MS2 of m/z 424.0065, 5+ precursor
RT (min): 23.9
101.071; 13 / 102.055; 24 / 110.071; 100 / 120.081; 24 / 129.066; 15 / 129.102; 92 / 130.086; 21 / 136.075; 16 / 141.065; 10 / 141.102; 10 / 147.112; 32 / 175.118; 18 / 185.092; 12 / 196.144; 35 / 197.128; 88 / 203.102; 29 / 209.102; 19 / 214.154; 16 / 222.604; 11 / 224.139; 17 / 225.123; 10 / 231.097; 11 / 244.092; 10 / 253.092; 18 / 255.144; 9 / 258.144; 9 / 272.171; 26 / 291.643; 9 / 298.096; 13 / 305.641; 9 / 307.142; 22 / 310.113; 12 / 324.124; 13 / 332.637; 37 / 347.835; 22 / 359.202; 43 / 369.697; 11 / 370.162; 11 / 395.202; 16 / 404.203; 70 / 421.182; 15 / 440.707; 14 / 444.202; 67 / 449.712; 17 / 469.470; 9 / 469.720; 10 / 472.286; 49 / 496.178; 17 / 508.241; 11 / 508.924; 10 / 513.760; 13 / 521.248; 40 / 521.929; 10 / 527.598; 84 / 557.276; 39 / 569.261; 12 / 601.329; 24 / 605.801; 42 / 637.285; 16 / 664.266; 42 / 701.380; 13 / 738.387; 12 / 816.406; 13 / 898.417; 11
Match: QLPAHDQDPSKC(+57.02)HELSPR at M+1
Reliability: 0.90
Lower-ranked matches: none close
Intensity explained: 51% | Backbone bonds with an ion: 11 of 17 | Protein: Testin (TES, Q9UGI8) | Residues: 153-170 | Order not shown by the fragments: Q1-A4, H5-D8
Labelled peaks: y1 175.118 | y2 272.171 | y3 359.202 | y4 472.286 | y5 601.329 | y6 738.387 | y6 2+ 369.697 | y7 898.417 | y7 2+ 449.712 | y8 2+ 513.760 | y9 2+ 557.276 | y10 2+ 605.801 | y10 3+ 404.203 | y14 3+ 569.261 | y2-NH3 255.144 | y7-H2O 2+ 440.707 | b2-H2O 224.139 | b2-NH3 225.123 | b8-H2O 2+ 444.202 | a1 101.071 | a2 214.154 | internal-PS 185.092 | internal-AH 209.102 | internal-DQ 244.092 | internal-HD 253.092 | internal-C(+57.02)H 298.096 | internal-PAHD 421.182 | internal-HDQD 496.178 | internal-PAHDQD 664.266 | Imm-E 102.055 | Imm-H 110.071

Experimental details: The sample was obtained from Homo sapiens. Sample conditions: method: strong cation exchange fractionation; extract: strong cation exchange peptide fraction; fraction: SCX fraction X. Digestion enzyme: trypsin. For these spectra the fragmentation method was HCD.